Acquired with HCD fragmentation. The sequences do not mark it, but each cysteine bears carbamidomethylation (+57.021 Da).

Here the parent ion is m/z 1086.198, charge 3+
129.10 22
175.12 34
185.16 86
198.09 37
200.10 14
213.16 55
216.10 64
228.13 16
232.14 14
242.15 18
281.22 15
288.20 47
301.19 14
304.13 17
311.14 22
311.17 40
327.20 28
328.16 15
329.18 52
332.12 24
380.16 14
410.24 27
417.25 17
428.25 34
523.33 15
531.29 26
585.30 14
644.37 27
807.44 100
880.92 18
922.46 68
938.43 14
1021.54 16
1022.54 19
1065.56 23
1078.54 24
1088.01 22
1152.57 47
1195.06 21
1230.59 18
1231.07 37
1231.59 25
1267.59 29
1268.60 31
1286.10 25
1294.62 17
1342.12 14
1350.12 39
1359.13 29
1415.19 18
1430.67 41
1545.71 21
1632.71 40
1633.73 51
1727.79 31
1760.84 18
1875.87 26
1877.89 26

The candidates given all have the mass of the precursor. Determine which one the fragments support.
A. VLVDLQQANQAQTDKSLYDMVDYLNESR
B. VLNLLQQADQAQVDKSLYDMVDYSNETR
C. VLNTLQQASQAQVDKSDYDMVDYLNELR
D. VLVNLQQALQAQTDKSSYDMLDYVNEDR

C: VLNTLQQASQAQVDKSDYDMVDYLNELR. Series b and y, matched ions: 4 for A, 3 for B, 24 for C and 2 for D.

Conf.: 99%
Fragment ions:
mz,ion
175.12,y1
185.16,a2
198.09,int. NT-H2O
200.10,int. QA
213.16,b2
216.10,int. NT
228.13,int. LN
242.15,int. LQ
288.20,y2
311.17,int. LNT-H2O
327.20,b3
328.16,int. QQA
329.18,int. LNT
410.24,b4-H2O
417.25,y3
428.25,b4
523.33,b5-H2O
531.29,y4
644.37,y5
807.44,y6
880.92,y14(2+)
922.46,y7
938.43,y15(2+)
1021.54,y8
1022.54,y8 M+1
1065.56,b10-H2O
1152.57,y9
1195.06,y20(2+)
1230.59,y21(2+)
1267.59,y10
1268.60,y10 M+1
1286.10,y22-NH3(2+)
1294.62,y22(2+)
1350.12,y23-NH3(2+)
1415.19,y24(2+)
1430.67,y11
1545.71,y12
1632.71,y13
1633.73,y13 M+1
1760.84,y14
1875.87,y15